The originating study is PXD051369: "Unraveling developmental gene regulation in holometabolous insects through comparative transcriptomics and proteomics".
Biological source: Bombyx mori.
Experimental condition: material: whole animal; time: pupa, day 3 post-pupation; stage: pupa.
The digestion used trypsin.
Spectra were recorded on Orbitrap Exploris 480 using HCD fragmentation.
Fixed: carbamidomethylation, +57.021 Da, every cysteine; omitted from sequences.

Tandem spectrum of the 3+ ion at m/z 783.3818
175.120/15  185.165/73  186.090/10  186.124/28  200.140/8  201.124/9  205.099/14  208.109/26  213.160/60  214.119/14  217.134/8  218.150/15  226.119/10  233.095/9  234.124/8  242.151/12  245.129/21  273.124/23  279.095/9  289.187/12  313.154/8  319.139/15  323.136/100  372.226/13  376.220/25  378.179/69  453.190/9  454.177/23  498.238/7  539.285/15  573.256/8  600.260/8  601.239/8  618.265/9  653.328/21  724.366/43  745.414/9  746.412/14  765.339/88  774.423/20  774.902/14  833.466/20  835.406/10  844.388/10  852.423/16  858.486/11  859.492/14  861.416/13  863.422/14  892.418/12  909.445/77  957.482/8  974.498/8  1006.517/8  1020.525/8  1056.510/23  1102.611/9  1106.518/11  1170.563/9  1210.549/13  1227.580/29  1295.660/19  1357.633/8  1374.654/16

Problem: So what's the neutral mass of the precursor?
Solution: Computed: 2347.124 Da. Method: (m/z − 1.00728) × 3.

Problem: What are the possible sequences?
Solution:
  IVMTSSNAGLFGNFGQANYSAAK (prob. 99%)

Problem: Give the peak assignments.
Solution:
ion	m/z
y2	218.150
y3	289.187
y4	376.220
y5	539.285
y6	653.328
y7	724.366
y8	852.423
y9	909.445
y10	1056.510
y11	1170.563
y12	1227.580
y13	1374.654
b2	213.160
b9	861.416
b10	974.498
y2-H2O	200.140
y2-NH3	201.124
y9-NH3	892.418
y12-NH3	1210.549
y13-NH3	1357.633
b9-NH3	844.388
b10-NH3	957.482
a2	185.165
internal NA	186.090
internal FG	205.099
internal MT	233.095
internal AGL	242.151
internal FGN	319.139

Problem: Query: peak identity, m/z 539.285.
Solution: m/z 539.285, ion y5, the last 5 residues (YSAAK), charge 1+.

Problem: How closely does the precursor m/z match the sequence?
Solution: Taking 783.3828 as the calculated m/z, the error equals -1.3 ppm.

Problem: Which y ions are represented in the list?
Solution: y2, y3, y4, y5, y6, y7, y8, y9, y10, y11, y12 and y13.